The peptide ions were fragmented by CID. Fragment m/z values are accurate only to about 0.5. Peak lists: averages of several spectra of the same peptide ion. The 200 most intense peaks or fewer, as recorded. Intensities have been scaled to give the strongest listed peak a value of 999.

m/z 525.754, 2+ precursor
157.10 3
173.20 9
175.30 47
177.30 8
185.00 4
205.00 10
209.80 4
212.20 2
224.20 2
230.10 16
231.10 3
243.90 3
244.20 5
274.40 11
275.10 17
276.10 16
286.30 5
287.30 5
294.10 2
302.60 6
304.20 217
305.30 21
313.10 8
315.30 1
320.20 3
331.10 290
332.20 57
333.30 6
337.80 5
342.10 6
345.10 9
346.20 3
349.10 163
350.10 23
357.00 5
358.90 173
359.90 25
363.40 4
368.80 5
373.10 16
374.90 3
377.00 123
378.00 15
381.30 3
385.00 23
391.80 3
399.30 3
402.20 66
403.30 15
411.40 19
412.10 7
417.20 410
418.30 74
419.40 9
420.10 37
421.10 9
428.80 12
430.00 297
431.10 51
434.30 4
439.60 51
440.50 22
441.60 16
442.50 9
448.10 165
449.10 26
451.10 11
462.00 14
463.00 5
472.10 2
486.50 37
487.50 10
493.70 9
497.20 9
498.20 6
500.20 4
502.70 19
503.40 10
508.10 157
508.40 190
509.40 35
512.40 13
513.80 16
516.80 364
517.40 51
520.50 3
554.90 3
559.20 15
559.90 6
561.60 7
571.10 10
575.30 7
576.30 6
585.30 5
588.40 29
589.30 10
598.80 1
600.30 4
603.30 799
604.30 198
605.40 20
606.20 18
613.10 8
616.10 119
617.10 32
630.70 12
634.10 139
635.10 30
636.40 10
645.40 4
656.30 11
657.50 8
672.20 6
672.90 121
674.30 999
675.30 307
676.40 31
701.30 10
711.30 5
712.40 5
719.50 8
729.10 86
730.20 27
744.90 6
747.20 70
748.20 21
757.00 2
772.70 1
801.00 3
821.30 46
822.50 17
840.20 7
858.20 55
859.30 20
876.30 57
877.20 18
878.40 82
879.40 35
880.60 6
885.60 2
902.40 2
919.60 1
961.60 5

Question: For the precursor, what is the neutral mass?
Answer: Subtract 1.00728 from the m/z and multiply the result by 2: 1049.493 Da.

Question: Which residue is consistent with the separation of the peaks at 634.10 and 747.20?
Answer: Observed difference: 113.10. Matching residue: leucine or isoleucine (L/I). Residue mass: 113.08.

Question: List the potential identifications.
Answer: GDGFAWIER
Conf.: 99%
Alternative assignments: none close

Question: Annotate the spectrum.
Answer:
- 304.20: y2
- 349.10: a4
- 377.00: b4
- 378.00: b4+i
- 417.20: y3
- 418.30: y3+i
- 420.10: a5
- 439.60: y7^2
- 448.10: b5
- 449.10: b5+i
- 516.80: precursor-H2O^2
- 603.30: y4
- 604.30: y4+i
- 616.10: b6-H2O
- 617.10: b6-H2O+i
- 634.10: b6
- 635.10: b6+i
- 674.30: y5
- 675.30: y5+i
- 747.20: b7
- 748.20: b7+i
- 821.30: y6
- 876.30: b8
- 877.20: b8+i
- 878.40: y7
- 879.40: y7+i